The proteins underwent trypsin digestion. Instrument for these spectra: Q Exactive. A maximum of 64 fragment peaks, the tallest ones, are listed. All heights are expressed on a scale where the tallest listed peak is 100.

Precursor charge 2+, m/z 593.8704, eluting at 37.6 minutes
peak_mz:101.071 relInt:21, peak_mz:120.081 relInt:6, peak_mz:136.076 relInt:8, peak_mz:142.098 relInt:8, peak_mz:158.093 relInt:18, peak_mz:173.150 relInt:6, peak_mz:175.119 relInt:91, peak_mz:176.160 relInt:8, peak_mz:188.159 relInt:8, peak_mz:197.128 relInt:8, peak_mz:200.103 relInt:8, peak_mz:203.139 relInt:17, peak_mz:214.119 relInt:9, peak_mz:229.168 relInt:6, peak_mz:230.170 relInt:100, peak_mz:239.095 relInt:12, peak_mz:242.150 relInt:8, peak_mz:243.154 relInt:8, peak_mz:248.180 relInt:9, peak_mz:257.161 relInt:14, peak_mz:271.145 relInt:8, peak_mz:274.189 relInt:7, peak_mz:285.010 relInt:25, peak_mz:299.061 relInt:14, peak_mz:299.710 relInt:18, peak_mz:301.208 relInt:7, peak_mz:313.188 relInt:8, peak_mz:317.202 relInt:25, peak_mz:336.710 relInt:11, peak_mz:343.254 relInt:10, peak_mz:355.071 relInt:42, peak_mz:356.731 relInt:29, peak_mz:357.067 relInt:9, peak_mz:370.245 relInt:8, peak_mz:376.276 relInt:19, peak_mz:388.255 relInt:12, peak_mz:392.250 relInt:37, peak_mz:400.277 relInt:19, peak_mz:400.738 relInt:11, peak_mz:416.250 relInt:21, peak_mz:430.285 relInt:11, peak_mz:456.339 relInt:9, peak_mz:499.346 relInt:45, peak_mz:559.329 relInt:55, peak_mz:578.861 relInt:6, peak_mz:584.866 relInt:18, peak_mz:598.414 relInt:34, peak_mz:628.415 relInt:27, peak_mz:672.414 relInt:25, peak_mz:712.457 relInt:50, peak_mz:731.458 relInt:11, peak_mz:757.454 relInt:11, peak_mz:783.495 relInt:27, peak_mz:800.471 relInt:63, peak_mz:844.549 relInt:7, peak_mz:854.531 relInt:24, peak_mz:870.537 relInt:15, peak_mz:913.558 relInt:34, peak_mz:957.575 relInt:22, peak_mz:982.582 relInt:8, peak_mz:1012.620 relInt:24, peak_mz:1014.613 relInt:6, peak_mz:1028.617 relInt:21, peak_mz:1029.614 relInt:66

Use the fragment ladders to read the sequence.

The precursor ion (m/z 593.8704, charge 2+) has a neutral mass of 1185.726 Da.

y series, C-terminal end first, starting from the mass of water plus a proton (19.018):
y1 175.119: +156.101 = R
y2 274.189: +99.070 = V
y(n) 628.415: +354.226 = an open gap
y(n) 757.454: +129.039 = E
y(n) 870.537: +113.083 = L/I
Last y -> MH+ (whole peptide): 316.20 = S with the terminal +229.16

b ions read from the N-terminal end; the starting point is a proton (1.007):
b1 317.202: +316.195 = S with the terminal +229.16
b2 430.285: +113.083 = L/I
b3 559.329: +129.044 = E
b4 672.414: +113.085 = L/I
b5 800.471: +128.057 = Q
b6 913.558: +113.087 = L/I
b7 1012.620: +99.062 = V
Spacing between the final b ion and MH+ minus water: 156.10 = R

Assigned peptide [TMT6plex]-SIELQLVR, theoretical mass 1185.728 Da. The steps do not tell L from I, so the letters chosen there are not shown by the ladders.

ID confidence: 0.99
Ion assignments: 230.170 [whole tag] | 175.119 [y1+] | 800.471 [b5+] | 559.329 [b3+] | 913.558 [b6+] | 628.415 [y5+] | 672.414 [b4+] | 317.202 [b1+] | 1012.620 [b7+] | 101.071 [immonium Q] | 158.093 [y1-NH3+] | 584.866 [prec-H2O++] | 870.537 [y7+] | 257.161 [y2-NH3+] | 430.285 [b2+] | 757.454 [y6+] | 370.245 [y3-NH3+] | 274.189 [y2+]